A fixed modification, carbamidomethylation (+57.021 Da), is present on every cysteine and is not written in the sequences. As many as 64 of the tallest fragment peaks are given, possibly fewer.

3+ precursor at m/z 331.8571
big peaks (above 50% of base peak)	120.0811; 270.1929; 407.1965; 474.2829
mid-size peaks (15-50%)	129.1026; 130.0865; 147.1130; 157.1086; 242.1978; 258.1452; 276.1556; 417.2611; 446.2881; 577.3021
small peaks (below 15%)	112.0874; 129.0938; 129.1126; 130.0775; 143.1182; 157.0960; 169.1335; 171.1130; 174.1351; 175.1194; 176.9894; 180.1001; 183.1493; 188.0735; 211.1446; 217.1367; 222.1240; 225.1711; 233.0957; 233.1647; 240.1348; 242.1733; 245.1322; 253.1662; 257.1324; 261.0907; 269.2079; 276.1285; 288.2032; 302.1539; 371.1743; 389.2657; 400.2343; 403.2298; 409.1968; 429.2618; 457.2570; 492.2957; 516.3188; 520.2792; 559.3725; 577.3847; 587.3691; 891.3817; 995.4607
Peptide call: RIFGLMEK (prob. 99%)
Molecular formula: C45H76N12O11S
Calculated monoisotopic mass: 992.5477 Da
Matched intensity: 85%
Protein: Regulator of G-protein signaling 3 (RGS3, P49796)
Species: Homo sapiens
Order taken from the database: R1-I2
Identified fragments: 474.2829 -> b4 | 120.0811 -> immonium F | 270.1929 -> b2 | 407.1965 -> y3 | 242.1978 -> a2 | 258.1452 -> y2-H2O | 147.1130 -> y1 | 446.2881 -> a4 | 129.1026 -> y1-H2O | 130.0865 -> y1-NH3 | 276.1556 -> y2 | 417.2611 -> b3 | 577.3021 -> y5 | 389.2657 -> a3 | 559.3725 -> a5 | 233.0957 -> internal-ME-CO | 261.0907 -> internal-ME | 587.3691 -> b5 | 143.1182 -> internal-GL-CO | 520.2792 -> y4 | 112.0874 -> immonium R-NH3 | 457.2570 -> b4-NH3 | 253.1662 -> b2-NH3 | 217.1367 -> internal-LM-CO | 302.1539 -> internal-GLM | 400.2343 -> b3-NH3 | 171.1130 -> internal-GL | 129.1126 -> a1 | 245.1322 -> internal-LM

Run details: Origin (species): Homo sapiens. The proteins were cleaved with trypsin. Peptide fragmentation: HCD.